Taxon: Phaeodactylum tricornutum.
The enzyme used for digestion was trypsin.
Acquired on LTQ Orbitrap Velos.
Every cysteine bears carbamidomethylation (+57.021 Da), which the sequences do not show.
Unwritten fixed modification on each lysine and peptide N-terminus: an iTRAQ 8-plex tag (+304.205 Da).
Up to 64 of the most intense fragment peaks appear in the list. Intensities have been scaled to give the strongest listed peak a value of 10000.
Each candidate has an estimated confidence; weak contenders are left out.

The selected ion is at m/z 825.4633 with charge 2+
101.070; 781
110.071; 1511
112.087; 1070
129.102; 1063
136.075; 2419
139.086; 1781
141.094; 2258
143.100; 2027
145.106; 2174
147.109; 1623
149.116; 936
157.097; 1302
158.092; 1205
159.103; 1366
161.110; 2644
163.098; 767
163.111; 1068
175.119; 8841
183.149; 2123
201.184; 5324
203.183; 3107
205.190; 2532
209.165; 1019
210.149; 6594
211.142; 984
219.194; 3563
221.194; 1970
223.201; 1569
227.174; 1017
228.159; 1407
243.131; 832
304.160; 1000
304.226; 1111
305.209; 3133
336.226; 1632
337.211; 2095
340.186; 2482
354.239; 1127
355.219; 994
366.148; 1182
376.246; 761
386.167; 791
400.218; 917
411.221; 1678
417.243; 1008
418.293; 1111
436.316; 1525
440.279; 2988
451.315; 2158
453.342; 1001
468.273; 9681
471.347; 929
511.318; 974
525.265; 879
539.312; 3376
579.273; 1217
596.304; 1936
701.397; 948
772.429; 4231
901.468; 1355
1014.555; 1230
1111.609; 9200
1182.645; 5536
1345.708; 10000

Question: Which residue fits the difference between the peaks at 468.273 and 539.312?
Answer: With a residue mass of 71.037, alanine (A) matches the gap of 71.039.

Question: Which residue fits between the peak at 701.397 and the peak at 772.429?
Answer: The gap equals 71.032 and corresponds to alanine (A), which has a residue mass of 71.037.

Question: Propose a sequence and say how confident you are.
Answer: YAPLEANAVLER (confidence 99%)

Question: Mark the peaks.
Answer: 112.087 (immonium R-17), 136.075 (immonium Y), 158.092 (y1-17), 175.119 (y1), 304.160 (y2), 305.209 (tag ion), 340.186 (int. PLE), 386.167 (int. EANA), 400.218 (y3-17), 411.221 (int. APLE), 417.243 (y3), 440.279 (a1), 468.273 (b1), 511.318 (a2), 525.265 (int. PLEAN), 539.312 (b2), 596.304 (int. PLEANA), 701.397 (y6), 772.429 (y7), 901.468 (y8), 1014.555 (y9), 1111.609 (y10), 1182.645 (y11)

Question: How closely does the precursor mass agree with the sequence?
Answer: The theoretical m/z is 825.4618, which gives an error of +1.8 ppm.

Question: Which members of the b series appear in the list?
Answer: b1 and b2.

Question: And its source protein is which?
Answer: Pentatricopeptide repeat-containing protein (PHATRDRAFT_47986, B7G5L0), residues 326 to 337.